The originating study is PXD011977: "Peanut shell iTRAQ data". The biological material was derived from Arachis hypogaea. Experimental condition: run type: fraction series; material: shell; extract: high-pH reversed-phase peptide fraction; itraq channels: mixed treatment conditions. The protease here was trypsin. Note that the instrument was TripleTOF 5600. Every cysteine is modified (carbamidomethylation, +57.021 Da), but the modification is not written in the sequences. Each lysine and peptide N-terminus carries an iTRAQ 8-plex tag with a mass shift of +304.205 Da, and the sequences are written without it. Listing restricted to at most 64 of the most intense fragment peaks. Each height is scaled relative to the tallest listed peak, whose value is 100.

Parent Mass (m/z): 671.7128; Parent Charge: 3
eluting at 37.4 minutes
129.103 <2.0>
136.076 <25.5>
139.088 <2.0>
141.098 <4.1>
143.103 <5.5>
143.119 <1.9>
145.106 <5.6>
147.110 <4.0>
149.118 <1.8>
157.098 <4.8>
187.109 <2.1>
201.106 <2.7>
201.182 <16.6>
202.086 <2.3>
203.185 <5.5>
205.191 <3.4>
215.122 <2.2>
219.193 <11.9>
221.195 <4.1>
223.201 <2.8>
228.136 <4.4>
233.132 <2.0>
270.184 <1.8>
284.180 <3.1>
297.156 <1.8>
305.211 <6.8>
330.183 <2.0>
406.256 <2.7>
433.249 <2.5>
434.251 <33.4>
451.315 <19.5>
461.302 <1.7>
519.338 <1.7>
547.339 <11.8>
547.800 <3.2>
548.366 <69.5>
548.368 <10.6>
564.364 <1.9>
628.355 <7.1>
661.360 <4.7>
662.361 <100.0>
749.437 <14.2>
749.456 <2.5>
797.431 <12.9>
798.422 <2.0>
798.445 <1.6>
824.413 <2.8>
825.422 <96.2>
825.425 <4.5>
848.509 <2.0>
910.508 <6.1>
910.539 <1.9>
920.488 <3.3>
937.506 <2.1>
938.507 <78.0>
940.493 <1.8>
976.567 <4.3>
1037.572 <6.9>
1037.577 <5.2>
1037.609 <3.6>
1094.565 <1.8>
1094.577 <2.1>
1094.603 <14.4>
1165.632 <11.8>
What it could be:
  ELDYLVGAVSNPK, 99%
PTMs: only the fixed ones
Calculated mass: 2012.1404 Da
Bonds covered: 11 of 12
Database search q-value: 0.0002
Observed mass: 2012.117 Da
Explained peaks: imm. Y (136.076) | intact tag (305.211) | a1+ (406.256) | b1+ (434.251) | y1+ (451.315) | a2+ (519.338) | b2+ (547.339) | y2+ (548.368) | b3+ (662.361) | y4+ (749.437) | a4+ (797.431) | b4+ (825.425) | y5+ (848.509) | a5+ (910.508) | b5+ (938.507) | y7+ (976.567) | b6+ (1037.577) | b7+ (1094.603) | b8+ (1165.632)